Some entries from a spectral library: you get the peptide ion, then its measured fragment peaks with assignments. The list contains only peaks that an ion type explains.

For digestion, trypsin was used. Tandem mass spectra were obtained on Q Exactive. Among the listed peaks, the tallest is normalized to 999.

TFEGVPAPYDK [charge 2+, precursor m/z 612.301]
120.081 509 imm(F)
129.102 744 y1-H2O
136.076 280 imm(Y)
147.113 89 y1
169.097 173 int. PA
187.072 143 int. EG
221.128 999 a2
233.128 119 int. PY-CO
244.129 115 y2-H2O
249.123 281 b2
261.123 92 int. PY
262.140 220 y2
277.119 80 int. FE
376.151 259 int. PYD
425.203 86 y3
504.242 80 y4-H2O
522.255 763 y4
544.237 77 int. PAPYD
593.293 89 y5
690.345 391 y6
Certainty: 0.99